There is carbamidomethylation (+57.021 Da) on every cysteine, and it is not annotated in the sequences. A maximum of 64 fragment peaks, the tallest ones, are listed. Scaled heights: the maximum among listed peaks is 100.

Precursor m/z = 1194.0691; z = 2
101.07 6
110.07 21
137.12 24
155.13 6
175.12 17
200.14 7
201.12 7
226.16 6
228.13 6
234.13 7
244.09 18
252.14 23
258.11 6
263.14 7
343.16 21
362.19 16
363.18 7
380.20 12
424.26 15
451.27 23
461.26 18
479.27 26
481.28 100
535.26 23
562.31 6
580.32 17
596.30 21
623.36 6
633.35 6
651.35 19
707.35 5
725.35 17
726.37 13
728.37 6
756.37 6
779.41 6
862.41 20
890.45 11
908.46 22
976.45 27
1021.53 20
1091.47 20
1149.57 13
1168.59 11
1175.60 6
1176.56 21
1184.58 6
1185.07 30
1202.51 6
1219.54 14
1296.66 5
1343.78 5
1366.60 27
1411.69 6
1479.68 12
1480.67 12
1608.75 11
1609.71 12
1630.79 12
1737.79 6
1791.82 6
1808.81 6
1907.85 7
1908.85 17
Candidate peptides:
  K[+8.0142]DQVTAQEIFQDNHEDGPTAK[+8.0142] 0.90
Modified residues: a heavy SILAC label on K1 and a heavy SILAC label on K21; Explained intensity: 80%; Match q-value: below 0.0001; Protein: X-ray repair cross-complementing protein 5 (XRCC5, P13010); Residues whose order the peaks leave open: K1-D2, P18-T19
Peak identities: 101.07 (imm Q) | 110.07 (imm H) | 137.12 (y1-H2O) | 155.13 (y1) | 200.14 (int. QV-CO) | 226.16 (y2) | 228.13 (int. QV) | 234.13 (b2-H2O) | 244.09 (int. DQ) | 252.14 (b2) | 258.11 (int. QE) | 343.16 (int. DQV) | 362.19 (b3-H2O) | 363.18 (b3-NH3) | 380.20 (b3) | 424.26 (y4) | 451.27 (a4) | 461.26 (b4-H2O) | 479.27 (b4) | 481.28 (y5) | 562.31 (b5-H2O) | 580.32 (b5) | 596.30 (y6) | 623.36 (a6) | 633.35 (b6-H2O) | 651.35 (b6) | 707.35 (y7-H2O) | 725.35 (y7) | 779.41 (b7) | 862.41 (y8) | 890.45 (b8-H2O) | 908.46 (b8) | 976.45 (y9) | 1021.53 (b9) | 1091.47 (y10) | 1168.59 (b10) | 1185.07 (precursor-H2O++) | 1202.51 (y11-NH3) | 1219.54 (y11) | 1296.66 (b11) | 1366.60 (y12) | 1411.69 (b12) | 1479.68 (y13) | 1608.75 (y14) | 1791.82 (b15) | 1908.85 (y17)

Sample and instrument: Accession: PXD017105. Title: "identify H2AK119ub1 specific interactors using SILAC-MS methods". Origin (species): Homo sapiens. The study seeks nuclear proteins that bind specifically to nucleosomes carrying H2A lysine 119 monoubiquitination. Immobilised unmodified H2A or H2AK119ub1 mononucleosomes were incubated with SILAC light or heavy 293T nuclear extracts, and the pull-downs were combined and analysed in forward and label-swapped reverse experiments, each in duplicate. Experimental condition: strain: HEK293T; material: nuclear extract pull-down; extract: mononucleosome pull-down, in-gel digest; bait: H2AK119ub1 mononucleosome and unmodified H2A mononucleosome mixed. The digestion used trypsin. Precursors were fragmented using HCD; instrument: Q Exactive.